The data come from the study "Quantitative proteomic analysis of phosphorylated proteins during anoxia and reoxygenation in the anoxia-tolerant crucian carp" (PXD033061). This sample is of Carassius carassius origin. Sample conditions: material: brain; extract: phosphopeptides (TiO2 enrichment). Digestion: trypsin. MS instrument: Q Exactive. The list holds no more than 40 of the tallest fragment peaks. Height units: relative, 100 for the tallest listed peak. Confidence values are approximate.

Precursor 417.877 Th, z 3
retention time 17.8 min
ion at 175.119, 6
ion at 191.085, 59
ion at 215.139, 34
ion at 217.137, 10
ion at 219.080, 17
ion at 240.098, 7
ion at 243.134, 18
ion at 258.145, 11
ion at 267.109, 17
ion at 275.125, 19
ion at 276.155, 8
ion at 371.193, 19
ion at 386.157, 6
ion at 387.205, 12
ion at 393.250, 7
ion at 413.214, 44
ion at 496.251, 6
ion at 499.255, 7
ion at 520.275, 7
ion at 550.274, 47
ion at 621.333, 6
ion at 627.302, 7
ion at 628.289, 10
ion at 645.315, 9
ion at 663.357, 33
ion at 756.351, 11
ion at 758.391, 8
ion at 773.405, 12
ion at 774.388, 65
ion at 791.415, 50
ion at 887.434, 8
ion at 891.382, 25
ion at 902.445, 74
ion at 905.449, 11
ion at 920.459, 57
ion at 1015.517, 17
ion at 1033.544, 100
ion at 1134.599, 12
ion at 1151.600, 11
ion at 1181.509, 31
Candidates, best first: {"SMLEQIHHEK": "99%"}
Mods: none
Calculated mass: 1250.6078 Da
Bond coverage: 7 of 9
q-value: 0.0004
Source protein: Neurofilament medium polypeptide-like (LOC113064186, A0A6P6M1L2)
Residues whose order the peaks leave open: S1-M2, E9-K10
Interpreted peaks:
ion at 175.119, 6 = ?
ion at 191.085, 59 = a2+
ion at 215.139, 34 = internal LE-CO
ion at 217.137, 10 = ?
ion at 219.080, 17 = b2+
ion at 240.098, 7 = ?
ion at 243.134, 18 = internal LE
ion at 258.145, 11 = y2-H2O+
ion at 267.109, 17 = internal HE
ion at 275.125, 19 = internal HH
ion at 276.155, 8 = y2+
ion at 371.193, 19 = internal LEQ
ion at 386.157, 6 = ?
ion at 387.205, 12 = y6-H2O++
ion at 393.250, 7 = ?
ion at 413.214, 44 = y3+
ion at 496.251, 6 = ?
ion at 499.255, 7 = ?
ion at 520.275, 7 = ?
ion at 550.274, 47 = y4+
ion at 621.333, 6 = ?
ion at 627.302, 7 = ?
ion at 628.289, 10 = ?
ion at 645.315, 9 = ?
ion at 663.357, 33 = y5+
ion at 756.351, 11 = ?
ion at 758.391, 8 = ?
ion at 773.405, 12 = y6-H2O+
ion at 774.388, 65 = y6-NH3+
ion at 791.415, 50 = y6+
ion at 887.434, 8 = ?
ion at 891.382, 25 = ?
ion at 902.445, 74 = y7-H2O+
ion at 905.449, 11 = ?
ion at 920.459, 57 = y7+
ion at 1015.517, 17 = ?
ion at 1033.544, 100 = y8+
ion at 1134.599, 12 = ?
ion at 1151.600, 11 = ?
ion at 1181.509, 31 = ?